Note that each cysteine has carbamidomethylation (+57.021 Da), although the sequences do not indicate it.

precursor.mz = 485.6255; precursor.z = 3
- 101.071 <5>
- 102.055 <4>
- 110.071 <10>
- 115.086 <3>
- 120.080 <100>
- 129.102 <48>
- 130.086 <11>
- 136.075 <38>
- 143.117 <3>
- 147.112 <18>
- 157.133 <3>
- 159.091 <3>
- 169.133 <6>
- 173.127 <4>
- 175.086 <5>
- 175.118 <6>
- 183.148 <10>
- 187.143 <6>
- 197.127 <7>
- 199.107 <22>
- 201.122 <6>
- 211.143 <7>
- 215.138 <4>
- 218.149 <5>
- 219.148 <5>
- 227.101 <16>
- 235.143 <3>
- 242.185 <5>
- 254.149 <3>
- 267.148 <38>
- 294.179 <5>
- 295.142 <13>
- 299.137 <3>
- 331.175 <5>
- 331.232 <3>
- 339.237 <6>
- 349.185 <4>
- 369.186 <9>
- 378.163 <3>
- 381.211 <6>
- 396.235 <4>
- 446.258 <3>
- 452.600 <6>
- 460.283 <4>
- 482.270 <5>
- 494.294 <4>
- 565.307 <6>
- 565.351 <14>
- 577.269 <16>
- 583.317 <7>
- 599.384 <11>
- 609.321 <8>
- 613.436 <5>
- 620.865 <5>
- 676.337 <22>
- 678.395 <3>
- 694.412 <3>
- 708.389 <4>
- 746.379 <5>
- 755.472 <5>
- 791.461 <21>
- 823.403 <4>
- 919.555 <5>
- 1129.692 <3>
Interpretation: VPEPLKPTVISFK
Probability correct: 99%
PTMs: none; Formula: C70H115N15O18; Intensity explained: 44%; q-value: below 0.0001; Protein: RAB, member RAS onco family like 6 (RABL6, A0A671V267); Neutral mass: 1453.855 Da; Residues whose order the peaks leave open: P4-L5, T8-V9
Labelled peaks: imm F at 120.080, y1-H2O at 129.102, y7 at 791.461, y1 at 147.112, y10²⁺ at 565.351, y1-NH3 at 130.086, b2 at 197.127, y3 at 381.211, a2 at 169.133, y12³⁺ at 452.600, int PLK at 339.237, y11-H2O²⁺ at 620.865, y8 at 919.555, y2 at 294.179, y7²⁺ at 396.235, y4 at 494.294, imm E at 102.055, y8²⁺ at 460.283, y6 at 694.412, y12²⁺ at 678.395, y10 at 1129.692

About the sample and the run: Sample origin: Sparus aurata. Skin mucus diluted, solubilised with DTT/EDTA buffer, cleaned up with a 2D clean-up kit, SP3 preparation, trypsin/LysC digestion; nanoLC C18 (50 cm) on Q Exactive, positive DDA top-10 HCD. Experimental condition: material: skin mucus; treatment: hypoxia. Peptides were produced with trypsin as the protease. Data were collected on Q Exactive.